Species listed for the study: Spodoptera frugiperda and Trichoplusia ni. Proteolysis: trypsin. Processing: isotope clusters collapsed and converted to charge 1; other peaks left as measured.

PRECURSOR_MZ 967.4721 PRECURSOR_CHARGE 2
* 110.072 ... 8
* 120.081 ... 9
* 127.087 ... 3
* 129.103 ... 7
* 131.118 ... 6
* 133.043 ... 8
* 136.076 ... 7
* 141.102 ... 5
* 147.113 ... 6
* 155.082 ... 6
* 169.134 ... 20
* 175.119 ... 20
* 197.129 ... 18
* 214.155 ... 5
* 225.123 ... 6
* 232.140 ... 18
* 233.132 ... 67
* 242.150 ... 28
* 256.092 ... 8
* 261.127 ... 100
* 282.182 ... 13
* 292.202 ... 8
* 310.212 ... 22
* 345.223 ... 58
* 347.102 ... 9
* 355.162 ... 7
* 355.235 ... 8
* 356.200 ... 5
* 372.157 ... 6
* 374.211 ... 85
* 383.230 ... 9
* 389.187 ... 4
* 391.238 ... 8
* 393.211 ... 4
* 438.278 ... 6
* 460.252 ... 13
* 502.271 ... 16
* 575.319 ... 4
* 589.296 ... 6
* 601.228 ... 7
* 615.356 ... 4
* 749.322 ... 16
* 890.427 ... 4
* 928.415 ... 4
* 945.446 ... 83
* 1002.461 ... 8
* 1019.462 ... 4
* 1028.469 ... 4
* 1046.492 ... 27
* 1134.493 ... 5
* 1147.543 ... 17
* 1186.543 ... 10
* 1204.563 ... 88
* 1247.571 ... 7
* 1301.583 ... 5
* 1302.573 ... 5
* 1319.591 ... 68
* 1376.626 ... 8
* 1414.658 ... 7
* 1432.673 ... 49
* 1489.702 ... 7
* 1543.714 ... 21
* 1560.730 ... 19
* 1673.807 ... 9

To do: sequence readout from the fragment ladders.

The precursor is at m/z 967.4721, its charge is 2+, and its neutral mass is 1932.930 Da.

The y series is read from the C-terminus and starts from water plus a proton (19.018):
y1 175.119: +156.101 = R
y2 232.140: +57.021 = G
y3 345.223: +113.083 = L/I
y4 460.252: +115.029 = D
y5 589.296: +129.044 = E
y6 749.322: +160.026 = C(+57.02)
y8 945.446: +196.124 = a gap, perhaps P + V
y9 1046.492: +101.046 = T
y10 1147.543: +101.051 = T
y11 1204.563: +57.020 = G
y12 1319.591: +115.028 = D
y13 1432.673: +113.082 = L/I
y14 1560.730: +128.057 = Q
y15 1673.807: +113.077 = L/I
The whole peptide (MH+) lies 260.13 above the last y ion, matching a gap, perhaps L/I + M(+15.99), or P + Y

Here is the b series, read from the N-terminus and starting from a proton (1.007):
b2 261.127: +260.120 = a gap, perhaps L/I + M(+15.99), or P + Y
b3 374.211: +113.084 = L/I
b4 502.271: +128.060 = Q
b5 615.356: +113.085 = L/I

What the steps support is <gap 260.120>LQLDGTT<gap 196.124>C[Carbamidomethyl]EDLGR; they leave the rest open. L stands for leucine or isoleucine, which have the same mass.

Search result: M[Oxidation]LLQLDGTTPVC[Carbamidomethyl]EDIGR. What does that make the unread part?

- M[Oxidation]L: calculated 260.119, observed 260.120
- PV: calculated 196.121, observed 196.124
The whole peptide comes to 1932.928 Da, against 1932.930 measured.

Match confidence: very strong
Peaks accounted for:
133.043	imm C(cam)
175.119	y1
197.129	b2-CH4SO
214.155	int. LQ-CO
232.140	y2
233.132	a2
242.150	int. LQ
261.127	b2
310.212	b3-CH4SO
345.223	y3
355.235	int. LLQ
356.200	b3-H2O
374.211	b3
460.252	y4
502.271	b4
589.296	y5
601.228	int. PVC[Carbamidomethyl]ED
615.356	b5
749.322	y6
928.415	y8-NH3
945.446	y8
1046.492	y9
1147.543	y10
1186.543	y11-H2O
1204.563	y11
1301.583	y12-H2O
1302.573	y12-NH3
1319.591	y12
1414.658	y13-H2O
1432.673	y13
1543.714	y14-NH3
1560.730	y14
1673.807	y15